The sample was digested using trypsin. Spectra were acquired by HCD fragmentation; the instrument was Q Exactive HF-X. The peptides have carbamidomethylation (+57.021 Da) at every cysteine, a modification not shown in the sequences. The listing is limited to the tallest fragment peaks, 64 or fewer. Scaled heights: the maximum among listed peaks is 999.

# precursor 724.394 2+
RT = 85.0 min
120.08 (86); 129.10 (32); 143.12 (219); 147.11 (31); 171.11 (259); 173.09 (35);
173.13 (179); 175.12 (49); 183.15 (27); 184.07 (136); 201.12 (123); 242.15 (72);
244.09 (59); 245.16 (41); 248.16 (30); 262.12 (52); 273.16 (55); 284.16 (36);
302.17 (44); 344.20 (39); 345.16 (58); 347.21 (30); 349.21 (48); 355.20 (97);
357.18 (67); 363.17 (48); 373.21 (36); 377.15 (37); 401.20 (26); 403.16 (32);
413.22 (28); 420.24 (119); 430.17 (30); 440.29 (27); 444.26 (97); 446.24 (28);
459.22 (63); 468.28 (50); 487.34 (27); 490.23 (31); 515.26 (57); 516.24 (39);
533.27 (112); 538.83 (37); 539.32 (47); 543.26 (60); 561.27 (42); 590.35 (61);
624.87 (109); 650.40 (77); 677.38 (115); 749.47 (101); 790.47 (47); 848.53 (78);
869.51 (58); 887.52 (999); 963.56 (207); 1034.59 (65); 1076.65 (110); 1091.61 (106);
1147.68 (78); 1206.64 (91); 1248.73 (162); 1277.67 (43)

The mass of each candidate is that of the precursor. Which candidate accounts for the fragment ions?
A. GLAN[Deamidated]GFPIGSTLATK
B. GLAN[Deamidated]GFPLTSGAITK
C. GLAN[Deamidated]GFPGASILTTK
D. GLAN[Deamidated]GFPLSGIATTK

GLAN[Deamidated]GFPLSGIATTK, choice D. b and y ions that find a matching peak: 14 for A, 14 for B, 14 for C and 17 for D.

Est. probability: 99%
Matched peaks:
147.11  y1
248.16  y2
349.21  y3
420.24  y4
590.35  y6
677.38  y7
790.47  y8
887.52  y9
444.26  y9^2
1034.59  y10
1091.61  y11
1206.64  y12
1277.67  y13
171.11  b2
242.15  b3
357.18  b4
561.27  b6
129.10  y1-18
869.51  y9-18
543.26  b6-18
143.12  a2
533.27  a6
173.09  int(AT)
173.13  int(LS-28)
201.12  int(LS)
244.09  int(AN[Deamidated]G)
355.20  int(PLSG)
468.28  int(PLSGI)
539.32  int(PLSGIA)
120.08  Imm-F